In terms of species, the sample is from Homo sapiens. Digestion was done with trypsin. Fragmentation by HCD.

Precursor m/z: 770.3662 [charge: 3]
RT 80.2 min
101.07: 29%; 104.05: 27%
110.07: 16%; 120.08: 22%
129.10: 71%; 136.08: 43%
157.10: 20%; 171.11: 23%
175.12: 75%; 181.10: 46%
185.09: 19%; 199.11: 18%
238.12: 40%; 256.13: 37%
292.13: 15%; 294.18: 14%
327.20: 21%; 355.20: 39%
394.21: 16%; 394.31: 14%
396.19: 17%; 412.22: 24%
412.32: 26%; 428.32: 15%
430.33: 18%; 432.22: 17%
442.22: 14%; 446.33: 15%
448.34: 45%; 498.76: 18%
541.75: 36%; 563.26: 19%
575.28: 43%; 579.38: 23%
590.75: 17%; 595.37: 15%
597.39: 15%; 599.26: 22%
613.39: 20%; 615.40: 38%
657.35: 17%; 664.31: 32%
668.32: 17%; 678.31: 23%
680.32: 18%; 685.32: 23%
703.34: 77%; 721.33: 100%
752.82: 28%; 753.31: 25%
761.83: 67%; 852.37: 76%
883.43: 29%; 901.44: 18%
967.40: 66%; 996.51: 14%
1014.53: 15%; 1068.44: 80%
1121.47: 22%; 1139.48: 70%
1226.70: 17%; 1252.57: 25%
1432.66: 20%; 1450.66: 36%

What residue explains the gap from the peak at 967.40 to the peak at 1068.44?
Measured gap 101.04 versus residue mass 101.05: a match to threonine (T).

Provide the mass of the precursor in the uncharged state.
By the relation M = (m/z − 1.00728) × 3, M is 2308.077 Da.

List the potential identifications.
(carb)-IPSAVGYQPTLATDMGTMQER
Estimated probability: 99%

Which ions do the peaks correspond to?
imm. Q at 101.07, imm. M at 104.05, a1 at 129.10, imm. Y at 136.08, b1 at 157.10, int AV at 171.11, y1 at 175.12, int PT-H2O at 181.10, int PS at 185.09, int PT at 199.11, int PSA-H2O at 238.12, int PSA at 256.13, int YQ at 292.13, int PSAV at 355.20, b4-H2O at 394.21, b4 at 412.22, y3 at 432.22, y4 at 563.26, int PSAVGY at 575.28, y5 at 664.31, y6 at 721.33, y7 at 852.37, y8 at 967.40, y9 at 1068.44, y10-H2O at 1121.47, y10 at 1139.48, y11 at 1252.57, y13-H2O at 1432.66, y13 at 1450.66

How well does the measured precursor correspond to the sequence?
The m/z calculates to 770.3682, so the error is -2.6 ppm.